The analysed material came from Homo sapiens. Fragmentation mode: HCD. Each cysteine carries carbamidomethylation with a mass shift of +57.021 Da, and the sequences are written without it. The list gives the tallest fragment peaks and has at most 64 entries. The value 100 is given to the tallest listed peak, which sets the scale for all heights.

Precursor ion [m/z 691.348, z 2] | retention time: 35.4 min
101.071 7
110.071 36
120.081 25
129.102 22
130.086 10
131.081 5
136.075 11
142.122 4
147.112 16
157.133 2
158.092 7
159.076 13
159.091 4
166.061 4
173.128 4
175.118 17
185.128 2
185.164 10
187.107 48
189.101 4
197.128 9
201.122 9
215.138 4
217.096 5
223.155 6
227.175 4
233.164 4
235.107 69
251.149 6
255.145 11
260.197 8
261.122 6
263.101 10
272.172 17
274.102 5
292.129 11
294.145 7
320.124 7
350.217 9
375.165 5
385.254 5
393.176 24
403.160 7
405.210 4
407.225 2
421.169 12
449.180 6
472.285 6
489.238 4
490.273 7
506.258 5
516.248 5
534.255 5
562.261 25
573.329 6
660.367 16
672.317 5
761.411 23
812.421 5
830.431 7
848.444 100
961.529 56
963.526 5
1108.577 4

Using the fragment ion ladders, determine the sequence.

The precursor at m/z 691.348, charge 2+, has a neutral mass of 1380.681 Da.

y ladder from the C-terminus, baseline water + proton = 19.018:
y1 175.118: +156.100 = R
y2 272.172: +97.054 = P
y3 385.254: +113.082 = L/I
y4 472.285: +87.031 = S
y5 573.329: +101.044 = T
y6 660.367: +87.038 = S
y7 761.411: +101.044 = T
y8 848.444: +87.033 = S
y9 961.529: +113.085 = L/I
Subtracting the last y ion from MH+: 420.16 = a gap (residues unknown)

From a start of one proton (1.007), the b ions read from the N-terminal end:
b2 159.076: +158.069 = perhaps A + S, or G + T (order unknown)
b3 274.102: +115.026 = possibly D
b4 421.169: +147.067 = F
b5 534.255: +113.086 = L/I

Together the steps give [158.069][115.026]FLSTSTSLPR, with each open stretch written as its mass. Each L may be isoleucine.

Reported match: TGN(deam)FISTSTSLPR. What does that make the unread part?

158.069 Da is TG, whose residues add up to 158.069.
115.026 Da is N(deam), whose residues add up to 115.027.
Its calculated mass is 1380.689 Da, and the precursor gives 1380.681.

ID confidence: high
Assigned peaks: 175.118 y1, 272.172 y2, 385.254 y3, 472.285 y4, 573.329 y5, 660.367 y6, 761.411 y7, 848.444 y8, 961.529 y9, 159.076 b2, 274.102 b3, 421.169 b4, 534.255 b5, 158.092 y1-NH3, 255.145 y2-NH3, 830.431 y8-H2O, 403.160 b4-H2O, 516.248 b5-H2O, 131.081 a2, 393.176 a4, 506.258 a5, 173.128 int. IS-CO, 201.122 int. IS, 235.107 int. N(deam)F-CO, 263.101 int. N(deam)F, 320.124 int. GN(deam)F, 120.081 immonium F